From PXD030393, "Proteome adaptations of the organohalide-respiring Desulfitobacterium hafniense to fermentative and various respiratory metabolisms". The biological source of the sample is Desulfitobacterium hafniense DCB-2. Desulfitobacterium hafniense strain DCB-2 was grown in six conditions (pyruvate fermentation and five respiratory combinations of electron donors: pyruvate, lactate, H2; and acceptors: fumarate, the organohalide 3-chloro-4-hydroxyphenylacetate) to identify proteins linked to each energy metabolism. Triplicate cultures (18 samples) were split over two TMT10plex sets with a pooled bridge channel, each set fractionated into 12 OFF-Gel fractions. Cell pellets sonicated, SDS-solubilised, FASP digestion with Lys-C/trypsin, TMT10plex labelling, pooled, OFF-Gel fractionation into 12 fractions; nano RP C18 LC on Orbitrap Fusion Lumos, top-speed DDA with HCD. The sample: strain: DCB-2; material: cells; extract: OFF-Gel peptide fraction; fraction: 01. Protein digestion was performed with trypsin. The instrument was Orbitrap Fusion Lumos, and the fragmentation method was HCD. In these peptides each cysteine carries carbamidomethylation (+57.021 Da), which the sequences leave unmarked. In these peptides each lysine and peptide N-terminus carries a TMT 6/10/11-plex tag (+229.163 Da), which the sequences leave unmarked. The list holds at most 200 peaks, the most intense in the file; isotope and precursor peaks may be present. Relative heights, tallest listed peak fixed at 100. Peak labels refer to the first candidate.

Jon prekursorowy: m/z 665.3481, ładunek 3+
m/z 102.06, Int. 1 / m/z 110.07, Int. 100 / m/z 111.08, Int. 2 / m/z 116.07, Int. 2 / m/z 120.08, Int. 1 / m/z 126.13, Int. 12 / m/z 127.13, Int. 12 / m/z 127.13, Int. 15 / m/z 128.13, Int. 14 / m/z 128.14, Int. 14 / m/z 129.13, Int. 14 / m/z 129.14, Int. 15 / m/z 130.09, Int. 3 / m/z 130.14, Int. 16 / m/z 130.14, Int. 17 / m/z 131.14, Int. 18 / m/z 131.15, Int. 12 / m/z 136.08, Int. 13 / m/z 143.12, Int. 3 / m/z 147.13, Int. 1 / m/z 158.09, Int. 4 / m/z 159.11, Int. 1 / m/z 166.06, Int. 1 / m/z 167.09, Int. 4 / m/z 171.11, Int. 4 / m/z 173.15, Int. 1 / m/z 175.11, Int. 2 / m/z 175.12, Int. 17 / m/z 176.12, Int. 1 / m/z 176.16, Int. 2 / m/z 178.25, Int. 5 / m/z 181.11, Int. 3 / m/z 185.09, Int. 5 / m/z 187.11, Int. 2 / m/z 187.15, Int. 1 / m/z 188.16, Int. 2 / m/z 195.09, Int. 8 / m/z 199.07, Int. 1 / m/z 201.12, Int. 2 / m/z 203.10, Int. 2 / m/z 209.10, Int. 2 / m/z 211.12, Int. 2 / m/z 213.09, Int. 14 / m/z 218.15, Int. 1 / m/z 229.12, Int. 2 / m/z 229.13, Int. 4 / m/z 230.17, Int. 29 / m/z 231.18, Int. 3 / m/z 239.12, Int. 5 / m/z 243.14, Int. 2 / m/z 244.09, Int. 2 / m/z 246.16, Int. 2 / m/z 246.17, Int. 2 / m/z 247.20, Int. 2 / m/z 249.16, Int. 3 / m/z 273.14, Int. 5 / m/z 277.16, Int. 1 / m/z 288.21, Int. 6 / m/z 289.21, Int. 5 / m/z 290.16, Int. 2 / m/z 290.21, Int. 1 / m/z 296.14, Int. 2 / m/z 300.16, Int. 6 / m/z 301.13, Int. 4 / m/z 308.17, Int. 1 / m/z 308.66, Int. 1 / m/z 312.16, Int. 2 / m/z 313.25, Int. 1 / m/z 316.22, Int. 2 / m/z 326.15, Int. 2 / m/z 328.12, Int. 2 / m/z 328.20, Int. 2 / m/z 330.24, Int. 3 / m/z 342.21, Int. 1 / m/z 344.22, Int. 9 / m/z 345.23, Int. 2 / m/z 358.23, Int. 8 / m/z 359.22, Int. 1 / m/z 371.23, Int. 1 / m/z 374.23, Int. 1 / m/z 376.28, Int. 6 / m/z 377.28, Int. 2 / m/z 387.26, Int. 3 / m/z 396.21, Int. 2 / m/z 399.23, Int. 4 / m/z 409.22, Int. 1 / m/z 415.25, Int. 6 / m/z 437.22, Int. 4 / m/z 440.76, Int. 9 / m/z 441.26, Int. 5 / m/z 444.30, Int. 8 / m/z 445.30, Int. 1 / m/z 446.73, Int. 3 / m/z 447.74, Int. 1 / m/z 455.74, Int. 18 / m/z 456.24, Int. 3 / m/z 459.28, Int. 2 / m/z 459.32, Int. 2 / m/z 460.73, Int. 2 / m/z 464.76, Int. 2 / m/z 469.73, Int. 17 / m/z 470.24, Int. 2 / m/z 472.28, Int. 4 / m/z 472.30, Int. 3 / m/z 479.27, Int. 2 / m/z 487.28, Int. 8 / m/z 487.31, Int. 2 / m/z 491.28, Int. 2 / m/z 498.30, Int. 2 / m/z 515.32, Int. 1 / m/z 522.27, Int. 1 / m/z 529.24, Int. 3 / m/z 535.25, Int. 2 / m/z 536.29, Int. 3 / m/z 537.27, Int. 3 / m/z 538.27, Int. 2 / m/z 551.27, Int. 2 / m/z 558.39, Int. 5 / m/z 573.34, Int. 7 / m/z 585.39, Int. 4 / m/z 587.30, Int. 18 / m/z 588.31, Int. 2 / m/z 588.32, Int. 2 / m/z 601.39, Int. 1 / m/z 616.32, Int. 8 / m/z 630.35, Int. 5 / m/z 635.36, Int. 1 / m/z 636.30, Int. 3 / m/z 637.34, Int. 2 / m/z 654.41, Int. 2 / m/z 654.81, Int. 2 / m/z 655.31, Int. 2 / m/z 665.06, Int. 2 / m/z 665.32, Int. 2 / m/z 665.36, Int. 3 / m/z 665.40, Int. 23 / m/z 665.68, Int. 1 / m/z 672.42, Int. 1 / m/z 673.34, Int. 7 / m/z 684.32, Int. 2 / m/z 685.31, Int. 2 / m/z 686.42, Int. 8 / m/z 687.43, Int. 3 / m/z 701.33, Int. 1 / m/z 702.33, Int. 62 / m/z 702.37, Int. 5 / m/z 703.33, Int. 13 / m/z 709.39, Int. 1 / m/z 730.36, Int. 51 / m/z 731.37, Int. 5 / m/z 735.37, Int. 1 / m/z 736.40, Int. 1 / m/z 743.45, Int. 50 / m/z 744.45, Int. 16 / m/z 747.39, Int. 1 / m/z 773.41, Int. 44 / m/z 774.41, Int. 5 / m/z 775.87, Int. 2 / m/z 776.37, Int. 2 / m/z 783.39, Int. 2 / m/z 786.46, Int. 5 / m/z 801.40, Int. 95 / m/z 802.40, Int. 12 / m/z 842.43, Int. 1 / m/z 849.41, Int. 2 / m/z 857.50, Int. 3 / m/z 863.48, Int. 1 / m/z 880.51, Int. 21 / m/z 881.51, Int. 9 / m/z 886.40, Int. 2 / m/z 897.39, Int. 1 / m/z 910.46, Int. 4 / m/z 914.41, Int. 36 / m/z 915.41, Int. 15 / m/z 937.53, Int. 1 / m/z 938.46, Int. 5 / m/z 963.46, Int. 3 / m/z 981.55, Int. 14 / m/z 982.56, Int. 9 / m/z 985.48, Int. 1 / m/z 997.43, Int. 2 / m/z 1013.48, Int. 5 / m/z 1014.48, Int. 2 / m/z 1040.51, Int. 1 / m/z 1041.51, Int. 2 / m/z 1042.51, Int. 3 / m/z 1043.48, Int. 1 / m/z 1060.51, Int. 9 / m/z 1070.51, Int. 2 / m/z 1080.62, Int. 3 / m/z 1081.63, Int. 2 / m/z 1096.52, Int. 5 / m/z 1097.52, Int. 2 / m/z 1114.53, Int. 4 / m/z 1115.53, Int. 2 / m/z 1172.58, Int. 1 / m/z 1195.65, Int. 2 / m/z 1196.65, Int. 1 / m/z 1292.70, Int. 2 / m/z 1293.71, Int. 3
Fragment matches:
  175.12 y1 +R
  246.16 y2 +A
  345.23 y3 +V
  444.30 y4 +V
  573.34 y5 +E
  686.42 y6 +L
  743.45 y7 +G
  880.51 y8 +H
  440.76 y8^2
  981.55 y9 +T
  491.28 y9^2
  1080.62 y10 +V
  1195.65 y11 +D
  1292.70 y12 +P
  344.22 b1 +N
  415.25 b2 +A
  472.28 b3 +G
  587.30 b4 +D
  702.33 b5 +D
  914.41 b7 +PD
  1013.48 b8 +V
  1114.53 b9 +T
  654.81 b11^2 +HG
  775.87 b13^2 +LE
  910.46 b16^2 +VVA
  158.09 y1-NH3
  229.13 y2-NH3
  328.20 y3-NH3
  863.48 y8-NH3
  684.32 b5-H2O
  685.31 b5-NH3
  897.39 b7-NH3
  1096.52 b9-H2O
  316.22 a1
  387.26 a2
  985.48 a8
  143.12 internal-GL-CO
  167.09 internal-HG-CO
  171.11 internal-GL
  185.09 internal-DP-CO
  195.09 internal-HG
  201.12 internal-VT
  211.12 internal-TH-CO
  213.09 internal-DP
  229.12 internal-EV
  239.12 internal-TH
  243.14 internal-LE
  244.09 internal-AGD
  296.14 internal-THG
  300.16 internal-GLE
  308.17 internal-HGL
  312.16 internal-PDV
  328.12 internal-DDP
  342.21 internal-LEV
  399.23 internal-GLEV
  409.22 internal-THGL
  437.22 internal-HGLE
  102.06 Imm-E
  110.07 Imm-H
  230.17 cleaved tag
  126.13 tag reporter
  127.13 tag reporter
  127.13 tag reporter
  128.13 tag reporter
  128.14 tag reporter
  129.13 tag reporter
  129.14 tag reporter
  130.14 tag reporter
  130.14 tag reporter
  131.14 tag reporter
  131.15 tag reporter
  111.08 Imm-H 13C
  176.12 y1 13C
  231.18 cleaved tag 13C
  441.26 y8^2 13C
  445.30 y4 13C
  588.31 b4 13C
  655.31 b11^2 13C
  687.43 y6 13C
  703.33 b5 13C
  744.45 y7 13C
  776.37 b13^2 13C
  881.51 y8 13C
  915.41 b7 13C
  982.56 y9 13C
  1014.48 b8 13C
  1081.63 y10 13C
  1097.52 b9-H2O 13C
  1115.53 b9 13C
  1196.65 y11 13C
  1293.71 y12 13C
Interpretation: NAGDDPDVTHGLEVVAR
P(correct): 0.99
Calculated monoisotopic mass: 1993.0068 Da | Explained intensity: 60% | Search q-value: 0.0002 | Source protein: Cobalt-precorrin-5B C(1)-methyltransferase (cbiD, Q24Q31) | Residues: 78-94 | Organism: Desulfitobacterium hafniense | Neutral mass: 1993.022 Da